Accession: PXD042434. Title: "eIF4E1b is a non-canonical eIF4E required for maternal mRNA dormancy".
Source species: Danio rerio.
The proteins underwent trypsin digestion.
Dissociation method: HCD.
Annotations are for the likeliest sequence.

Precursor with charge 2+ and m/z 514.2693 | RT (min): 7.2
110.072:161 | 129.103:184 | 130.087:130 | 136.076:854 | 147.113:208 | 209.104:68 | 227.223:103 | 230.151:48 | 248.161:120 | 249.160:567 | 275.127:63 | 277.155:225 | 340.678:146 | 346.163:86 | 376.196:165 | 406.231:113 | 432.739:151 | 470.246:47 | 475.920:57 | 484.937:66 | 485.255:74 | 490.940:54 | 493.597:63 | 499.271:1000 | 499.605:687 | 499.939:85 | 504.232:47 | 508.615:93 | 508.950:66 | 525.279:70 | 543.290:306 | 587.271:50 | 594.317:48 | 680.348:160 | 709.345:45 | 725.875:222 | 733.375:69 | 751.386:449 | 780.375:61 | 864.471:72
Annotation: 110.072 -> imm. H; 129.103 -> y1-18; 130.087 -> y1-17; 136.076 -> imm. Y; 147.113 -> y1; 209.104 -> internal AH; 230.151 -> y2-18; 248.161 -> y2; 249.160 -> a2; 275.127 -> internal HH; 277.155 -> b2; 340.678 -> y6(2+); 346.163 -> internal AHH; 376.196 -> y7(2+); 406.231 -> y4; 432.739 -> y8(2+); 485.255 -> b4; 525.279 -> y5-18; 543.290 -> y5; 680.348 -> y6; 709.345 -> b6; 733.375 -> y7-18; 751.386 -> y7; 780.375 -> b7; 864.471 -> y8
Possible identities:
1. YLAHHSATK (confident, 99%)
Mods: none | Chemical formula: C46H70N14O13 | Calculated monoisotopic mass: 1026.5247 Da | Intensity explained: 63% | Cleavages seen: 8 of 8 | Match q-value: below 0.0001 | Neutral mass: 1026.524 Da | Order not fixed by the main ion series: none